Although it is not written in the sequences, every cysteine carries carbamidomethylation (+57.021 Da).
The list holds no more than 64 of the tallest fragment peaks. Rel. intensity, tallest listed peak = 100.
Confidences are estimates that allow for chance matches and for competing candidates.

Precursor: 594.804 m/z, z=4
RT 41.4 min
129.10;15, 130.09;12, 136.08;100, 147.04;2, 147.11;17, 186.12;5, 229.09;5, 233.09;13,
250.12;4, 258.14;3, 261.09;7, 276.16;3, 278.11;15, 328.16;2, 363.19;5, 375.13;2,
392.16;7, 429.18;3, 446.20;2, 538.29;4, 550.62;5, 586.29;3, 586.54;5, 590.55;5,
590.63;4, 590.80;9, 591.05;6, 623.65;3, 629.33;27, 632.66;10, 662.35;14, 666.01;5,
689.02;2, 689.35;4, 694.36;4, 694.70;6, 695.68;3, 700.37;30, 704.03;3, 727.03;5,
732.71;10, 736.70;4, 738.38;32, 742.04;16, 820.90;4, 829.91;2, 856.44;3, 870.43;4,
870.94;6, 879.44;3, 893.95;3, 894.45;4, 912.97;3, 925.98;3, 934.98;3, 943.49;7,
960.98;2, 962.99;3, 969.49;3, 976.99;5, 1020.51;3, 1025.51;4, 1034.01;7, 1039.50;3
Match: YNNVVHRTTSESLRLNESEK
Estimated confidence: 99%
Alternative assignments: nothing close
PTMs: none | Molecular formula: C99H162N32O36 | Share of listed intensity explained: 68% | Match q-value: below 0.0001 | Measured neutral mass: 2375.187 Da
Ion assignments: y1-H2O+ (129.10), y1-NH3+ (130.09), immonium Y (136.08), y1+ (147.11), internal NN (229.09), a2+ (250.12), y2-H2O+ (258.14), b2-NH3+ (261.09), y2+ (276.16), b2+ (278.11), internal NNV (328.16), y3+ (363.19), b3-NH3+ (375.13), b3+ (392.16), y9++ (538.29), y14+++ (550.62), p-NH3++++ (590.55), p-NH3++++ isotope (590.80), p-NH3++++ 2nd isotope (591.05), y16+++ (629.33), y17+++ (662.35), y18+++ (700.37), y19+++ (738.38), b14-NH3++ (820.90), y15++ (893.95), y15++ isotope (894.45), y16-NH3++ (934.98), y16++ (943.49)

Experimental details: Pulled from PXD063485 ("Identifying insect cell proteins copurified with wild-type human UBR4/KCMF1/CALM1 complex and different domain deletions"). Sample source (organism): Trichoplusia ni. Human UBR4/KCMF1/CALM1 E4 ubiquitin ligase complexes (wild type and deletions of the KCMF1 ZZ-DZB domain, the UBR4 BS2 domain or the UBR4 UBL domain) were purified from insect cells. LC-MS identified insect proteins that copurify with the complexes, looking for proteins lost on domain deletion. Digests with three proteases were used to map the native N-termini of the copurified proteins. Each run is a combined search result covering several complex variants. Conditions of this sample: strain: High Five cells; material: purified recombinant human UBR4/KCMF1/CALM1 complex with copurified insect proteins; extract: HisTrap affinity and size-exclusion purification. The digestion used trypsin. Note that the data were acquired on Orbitrap Exploris 480 with HCD fragmentation.